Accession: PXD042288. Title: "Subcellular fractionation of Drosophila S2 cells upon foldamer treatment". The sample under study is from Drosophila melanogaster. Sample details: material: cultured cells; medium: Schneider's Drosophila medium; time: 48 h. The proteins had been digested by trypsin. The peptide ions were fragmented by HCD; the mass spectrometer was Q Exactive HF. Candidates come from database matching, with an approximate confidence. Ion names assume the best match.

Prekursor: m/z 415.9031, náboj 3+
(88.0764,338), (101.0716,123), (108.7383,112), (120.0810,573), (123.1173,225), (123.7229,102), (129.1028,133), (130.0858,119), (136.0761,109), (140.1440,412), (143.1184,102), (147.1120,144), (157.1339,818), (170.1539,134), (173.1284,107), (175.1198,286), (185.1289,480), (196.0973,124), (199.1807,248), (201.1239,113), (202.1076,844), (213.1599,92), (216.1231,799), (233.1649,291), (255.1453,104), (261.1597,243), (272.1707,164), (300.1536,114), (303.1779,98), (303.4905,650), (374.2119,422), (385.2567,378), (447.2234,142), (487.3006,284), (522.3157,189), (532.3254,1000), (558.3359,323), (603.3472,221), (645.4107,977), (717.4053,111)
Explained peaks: y1 175.1198, y2 303.1779, y3 374.2119, y4 487.3006, y5 558.3359, b2 261.1597, b4 447.2234, a2 233.1649, internal IAD 300.1536, imm(Q) 101.0716, imm(F) 120.0810
Top hit: FIADLQALAQR
Conf.: 0.99
Modified residues: none
Molecular formula: C56H92N16O16
Calculated mass: 1244.6877 Da
Bonds covered: 7 of 10
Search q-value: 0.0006
From protein: Uridine 5'-monophosphate synthase (r-l, Q01637)
Observed mass: 1244.687 Da
Order not fixed by the main ion series: F1-I2, A3-D4, L5-Q6